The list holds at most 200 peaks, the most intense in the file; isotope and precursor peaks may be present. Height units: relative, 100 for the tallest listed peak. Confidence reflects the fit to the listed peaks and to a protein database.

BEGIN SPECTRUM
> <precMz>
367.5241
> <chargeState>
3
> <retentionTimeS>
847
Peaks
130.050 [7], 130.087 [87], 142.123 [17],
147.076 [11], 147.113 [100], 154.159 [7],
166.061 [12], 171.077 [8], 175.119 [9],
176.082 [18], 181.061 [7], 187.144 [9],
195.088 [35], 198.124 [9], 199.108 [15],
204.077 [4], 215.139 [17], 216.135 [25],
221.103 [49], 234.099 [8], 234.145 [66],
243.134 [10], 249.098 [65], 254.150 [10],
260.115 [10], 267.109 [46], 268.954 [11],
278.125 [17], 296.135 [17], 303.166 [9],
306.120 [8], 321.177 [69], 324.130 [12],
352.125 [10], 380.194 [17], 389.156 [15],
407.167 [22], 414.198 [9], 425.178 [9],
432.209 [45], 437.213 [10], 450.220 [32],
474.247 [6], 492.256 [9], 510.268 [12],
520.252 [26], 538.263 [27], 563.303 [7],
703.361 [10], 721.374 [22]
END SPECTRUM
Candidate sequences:
1. HELM[Oxidation]RPSSK: 0.90
PTMs: oxidation on M4
Source protein: [histone H3]-lysine(9) N-methyltransferase (EHMT1, A0A9L0S4R7)
Protein positions: 597-605
Stretches of unproven order: H1-E2, M4-P6
Labelled peaks:
ion	m/z
y1-NH3	130.087
y1	147.113
internal EL-CO	215.139
y2-H2O	216.135
y2	234.145
internal EL	243.134
b2-H2O	249.098
b2	267.109
y3-H2O	303.166
y3	321.177
b3	380.194
y6-H2O	703.361
y6	721.374

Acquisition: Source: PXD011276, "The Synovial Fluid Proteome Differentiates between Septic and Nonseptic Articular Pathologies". The biological material was derived from Equus caballus. For digestion, trypsin was used. Run on Q Exactive.